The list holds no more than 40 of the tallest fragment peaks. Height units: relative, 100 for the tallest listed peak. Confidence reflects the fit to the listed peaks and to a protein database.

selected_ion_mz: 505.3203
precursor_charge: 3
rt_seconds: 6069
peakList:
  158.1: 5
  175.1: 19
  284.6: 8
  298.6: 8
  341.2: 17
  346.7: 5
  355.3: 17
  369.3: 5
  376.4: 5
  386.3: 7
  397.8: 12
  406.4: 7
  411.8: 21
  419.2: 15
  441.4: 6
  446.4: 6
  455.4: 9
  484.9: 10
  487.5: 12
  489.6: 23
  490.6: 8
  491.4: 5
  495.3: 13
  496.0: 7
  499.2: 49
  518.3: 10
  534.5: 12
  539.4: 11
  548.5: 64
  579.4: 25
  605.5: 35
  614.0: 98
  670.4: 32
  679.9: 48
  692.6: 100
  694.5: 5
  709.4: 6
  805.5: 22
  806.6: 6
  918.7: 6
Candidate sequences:
1. [TMT6plex]-RPLLLSSVMLR - confident, 99%
PTMs: a TMT 6/10/11-plex tag on the N-terminus
Error: +0.9 ppm
Matched intensity: 68%
Protein match: Pre-mRNA-splicing factor SYF1 (PAPYR_5977, A0ABQ8ULS6)
Protein positions: 310-320
Observed mass: 1512.939 Da
Fragment ions: y1-NH3 at 158.1 | y1 at 175.1 | y6 2+ at 346.7 | b4 2+ at 355.3 | b1 at 386.3 | b5 2+ at 411.8 | y3 at 419.2 | b6-H2O 2+ at 446.4 | a2 or b6 2+ at 455.4 | b7 2+ at 499.2 | y4 at 518.3 | b8-H2O 2+ at 539.4 | b8 2+ at 548.5 | b3-NH3 at 579.4 | b9 2+ at 614.0 | b10 2+ at 670.4 | y6 or b4-NH3 at 692.6 | b4 at 709.4 | y7 at 805.5 | y7 isotope at 806.6 | y8 at 918.7

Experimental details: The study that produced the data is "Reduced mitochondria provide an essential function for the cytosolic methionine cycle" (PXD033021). The sample was obtained from Paratrimastix pyriformis. The sample: material: cells; tmt channels: differential centrifugation subcellular fractions (LOPIT). The protein sample was treated with trypsin for digestion. Tandem mass spectra were obtained on Orbitrap Fusion by means of CID fragmentation. Low-resolution MS/MS; allow 0.5 m/z on fragment masses.